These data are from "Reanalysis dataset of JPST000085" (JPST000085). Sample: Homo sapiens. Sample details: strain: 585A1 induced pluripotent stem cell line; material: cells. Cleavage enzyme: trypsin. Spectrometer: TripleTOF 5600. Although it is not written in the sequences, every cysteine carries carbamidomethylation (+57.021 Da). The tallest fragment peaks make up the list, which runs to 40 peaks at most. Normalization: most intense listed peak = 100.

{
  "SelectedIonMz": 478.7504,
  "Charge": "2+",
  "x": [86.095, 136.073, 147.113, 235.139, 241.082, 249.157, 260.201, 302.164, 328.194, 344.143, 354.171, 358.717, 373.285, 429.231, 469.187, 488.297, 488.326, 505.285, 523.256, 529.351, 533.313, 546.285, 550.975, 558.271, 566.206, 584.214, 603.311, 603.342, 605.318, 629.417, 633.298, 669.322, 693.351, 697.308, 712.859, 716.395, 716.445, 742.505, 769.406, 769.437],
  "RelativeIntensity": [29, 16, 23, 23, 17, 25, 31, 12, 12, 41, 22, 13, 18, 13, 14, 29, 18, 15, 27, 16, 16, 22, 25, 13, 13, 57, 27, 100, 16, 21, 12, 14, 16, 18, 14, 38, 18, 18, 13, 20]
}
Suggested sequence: (pyro)-QELDDILK - 0.99
PTMs: cyclisation to pyroglutamate on the N-terminus
Calculated monoisotopic mass: 955.4862 Da
Error: +0.0 ppm
Share of listed intensity explained: 39%
Cleavages seen: 6 of 7
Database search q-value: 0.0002
Ion assignments: 147.11 = y1 | 260.20 = y2 | 373.29 = y3 | 603.34 = y5 | 358.72 = y6^2 | 241.08 = b2 | 354.17 = b3 | 469.19 = b4 | 584.21 = b5 | 697.31 = b6 | 566.21 = b5-H2O | 86.10 = imm(L/I)